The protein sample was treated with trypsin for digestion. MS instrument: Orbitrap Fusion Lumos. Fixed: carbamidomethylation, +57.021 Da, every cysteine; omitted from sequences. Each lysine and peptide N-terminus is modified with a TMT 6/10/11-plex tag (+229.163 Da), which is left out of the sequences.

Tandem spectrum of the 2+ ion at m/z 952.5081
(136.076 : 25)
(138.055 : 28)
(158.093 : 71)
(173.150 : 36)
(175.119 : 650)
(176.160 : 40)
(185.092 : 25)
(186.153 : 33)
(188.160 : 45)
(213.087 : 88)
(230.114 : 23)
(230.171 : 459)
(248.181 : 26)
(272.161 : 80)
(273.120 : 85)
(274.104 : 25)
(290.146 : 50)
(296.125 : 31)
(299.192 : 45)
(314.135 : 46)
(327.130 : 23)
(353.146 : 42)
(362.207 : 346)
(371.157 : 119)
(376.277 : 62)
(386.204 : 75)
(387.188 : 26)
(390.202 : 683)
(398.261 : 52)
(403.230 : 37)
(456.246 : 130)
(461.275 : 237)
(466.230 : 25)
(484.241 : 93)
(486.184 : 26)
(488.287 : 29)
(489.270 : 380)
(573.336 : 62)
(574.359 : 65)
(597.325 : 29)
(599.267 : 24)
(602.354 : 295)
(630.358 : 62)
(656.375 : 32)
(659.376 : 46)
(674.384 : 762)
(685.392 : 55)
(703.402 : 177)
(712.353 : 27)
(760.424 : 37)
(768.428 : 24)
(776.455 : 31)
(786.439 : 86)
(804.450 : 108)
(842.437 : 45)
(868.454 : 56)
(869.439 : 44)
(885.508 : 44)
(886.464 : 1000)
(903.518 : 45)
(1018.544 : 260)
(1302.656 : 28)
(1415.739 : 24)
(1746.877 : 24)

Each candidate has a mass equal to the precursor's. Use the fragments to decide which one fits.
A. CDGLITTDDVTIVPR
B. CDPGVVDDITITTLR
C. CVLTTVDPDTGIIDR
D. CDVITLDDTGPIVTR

Which one? C, CVLTTVDPDTGIIDR. Matched b and y ions by option: 2 for A, 2 for B, 15 for C and 2 for D.

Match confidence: 99%
Assignments: y1-NH3+ at 158.093, y1+ at 175.119, DP-CO internal at 185.092, DP internal at 213.087, whole tag at 230.171, TGI internal at 272.161, y2-NH3+ at 273.120, DTG internal at 274.104, y2+ at 290.146, PDT-H2O internal at 296.125, PDT internal at 314.135, a1+ at 362.207, PDTG internal at 371.157, y3-NH3+ at 386.204, DTGI internal at 387.188, b1+ at 390.202, y3+ at 403.230, a2+ at 461.275, PDTGI internal at 484.241, b2+ at 489.270, y5+ at 573.336, a3+ at 574.359, PDTGII internal at 597.325, b3+ at 602.354, y6-H2O+ at 656.375, y6+ at 674.384, b4-H2O+ at 685.392, b4+ at 703.402, a5+ at 776.455, b5-H2O+ at 786.439, b5+ at 804.450, y8-H2O+ at 868.454, y8-NH3+ at 869.439, b6-H2O+ at 885.508, y8+ at 886.464, b6+ at 903.518, b7+ at 1018.544, y12+ at 1302.656, y13+ at 1415.739